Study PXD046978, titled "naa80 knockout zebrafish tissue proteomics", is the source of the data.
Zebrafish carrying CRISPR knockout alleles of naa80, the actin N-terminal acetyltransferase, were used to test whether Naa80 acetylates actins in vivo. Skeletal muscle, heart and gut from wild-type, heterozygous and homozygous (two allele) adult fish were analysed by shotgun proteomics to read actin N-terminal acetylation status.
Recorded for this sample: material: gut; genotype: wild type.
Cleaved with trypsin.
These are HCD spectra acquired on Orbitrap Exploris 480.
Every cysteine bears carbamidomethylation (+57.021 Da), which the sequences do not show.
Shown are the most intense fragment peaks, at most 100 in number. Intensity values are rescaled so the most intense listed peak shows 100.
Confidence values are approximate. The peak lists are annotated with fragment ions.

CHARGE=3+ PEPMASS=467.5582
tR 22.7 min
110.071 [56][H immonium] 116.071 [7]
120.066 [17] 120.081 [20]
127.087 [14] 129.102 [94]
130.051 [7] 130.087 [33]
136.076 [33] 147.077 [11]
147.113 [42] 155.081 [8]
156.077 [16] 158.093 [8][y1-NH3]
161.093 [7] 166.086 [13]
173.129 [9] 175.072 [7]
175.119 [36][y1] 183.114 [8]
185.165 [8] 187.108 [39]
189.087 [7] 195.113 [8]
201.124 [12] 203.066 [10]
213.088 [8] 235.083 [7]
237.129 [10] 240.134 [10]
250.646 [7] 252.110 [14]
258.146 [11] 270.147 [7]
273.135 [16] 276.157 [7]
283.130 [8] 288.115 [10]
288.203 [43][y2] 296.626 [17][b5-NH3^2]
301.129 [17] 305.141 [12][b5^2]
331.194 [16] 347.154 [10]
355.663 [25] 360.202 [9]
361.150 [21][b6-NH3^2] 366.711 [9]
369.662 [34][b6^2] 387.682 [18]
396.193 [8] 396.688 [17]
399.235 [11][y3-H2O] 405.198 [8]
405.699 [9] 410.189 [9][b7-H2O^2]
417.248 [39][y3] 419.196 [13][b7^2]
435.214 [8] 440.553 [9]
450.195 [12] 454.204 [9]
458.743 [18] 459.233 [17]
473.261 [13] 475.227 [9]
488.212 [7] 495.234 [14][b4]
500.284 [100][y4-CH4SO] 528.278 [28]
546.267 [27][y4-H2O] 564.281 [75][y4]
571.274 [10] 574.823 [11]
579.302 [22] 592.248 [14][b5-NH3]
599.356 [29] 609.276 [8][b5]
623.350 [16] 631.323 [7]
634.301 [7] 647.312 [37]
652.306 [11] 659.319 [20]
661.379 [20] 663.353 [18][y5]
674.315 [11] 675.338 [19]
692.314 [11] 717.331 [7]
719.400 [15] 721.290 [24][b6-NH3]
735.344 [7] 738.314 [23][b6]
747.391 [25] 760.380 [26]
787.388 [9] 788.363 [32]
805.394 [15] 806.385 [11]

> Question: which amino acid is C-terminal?
The residue is arginine (R).

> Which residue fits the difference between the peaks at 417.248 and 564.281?
Taking the difference yields 147.033, in agreement with methionine (M) with oxidation, residue mass 147.035.

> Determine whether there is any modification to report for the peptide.
Modified: yes (oxidation on M8).

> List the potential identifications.
KNHDNEVM(ox)ELR - 99%

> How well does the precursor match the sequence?
Calculation gives m/z 467.5577, hence an error of +1.0 ppm.

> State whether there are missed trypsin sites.
Cleavage did not occur after K1; the total is 1.

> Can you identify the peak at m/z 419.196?
m/z 419.196: b7^2, the first 7 residues (KNHDNEV), charge 2+.

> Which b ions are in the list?
b4, b5, b6 and b7.